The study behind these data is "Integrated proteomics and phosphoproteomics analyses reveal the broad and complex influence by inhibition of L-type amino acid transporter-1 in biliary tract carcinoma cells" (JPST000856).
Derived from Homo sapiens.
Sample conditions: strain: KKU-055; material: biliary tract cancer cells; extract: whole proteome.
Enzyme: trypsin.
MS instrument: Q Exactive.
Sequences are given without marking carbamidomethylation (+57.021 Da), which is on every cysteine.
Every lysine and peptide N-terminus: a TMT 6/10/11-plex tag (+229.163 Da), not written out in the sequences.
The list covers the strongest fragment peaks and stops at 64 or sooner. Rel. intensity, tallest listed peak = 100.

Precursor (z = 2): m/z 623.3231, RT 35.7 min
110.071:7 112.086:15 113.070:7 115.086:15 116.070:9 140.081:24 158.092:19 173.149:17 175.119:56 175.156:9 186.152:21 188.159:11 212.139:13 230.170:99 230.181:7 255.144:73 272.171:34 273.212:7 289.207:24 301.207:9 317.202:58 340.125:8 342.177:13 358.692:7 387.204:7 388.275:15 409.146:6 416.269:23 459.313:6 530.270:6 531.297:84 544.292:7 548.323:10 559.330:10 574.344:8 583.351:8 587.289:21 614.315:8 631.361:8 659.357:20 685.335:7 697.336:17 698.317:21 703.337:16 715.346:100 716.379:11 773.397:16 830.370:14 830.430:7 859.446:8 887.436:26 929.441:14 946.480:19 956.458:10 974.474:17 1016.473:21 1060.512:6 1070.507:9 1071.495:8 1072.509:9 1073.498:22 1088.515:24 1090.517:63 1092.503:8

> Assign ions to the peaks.
y8 (715.346); intact tag (230.170); b3 (531.297); y2-NH3 (255.144); b1 (317.202); y1 (175.119); y2 (272.171); b8 (887.436); a1 (289.207); b2 (416.269); y7 (587.289); y8-NH3 (698.317); b4 (659.357); y1-NH3 (158.092); a9 (946.480); b9 (974.474); y8-H2O (697.336); b6 (773.397); R-NH3 immonium (112.086); a2 (388.275); y10 (929.441); y9 (830.370); y3-NH3 (342.177); b5 (716.379); b9-H2O (956.458); a8 (859.446); precursor-H2O++ (614.315); a4 (631.361); y6 (530.270)

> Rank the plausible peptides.
1. SVDQGGGGSPR, probability 99%

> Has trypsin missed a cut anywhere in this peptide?
Zero.

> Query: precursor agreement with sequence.
The m/z calculates to 623.3229, so the error is +0.3 ppm.

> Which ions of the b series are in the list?
b1, b2, b3, b4, b5, b6, b8 and b9.

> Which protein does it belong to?
Ubiquitin carboxyl-terminal hydrolase 24 (USP24, Q9UPU5), residues 1935 to 1945.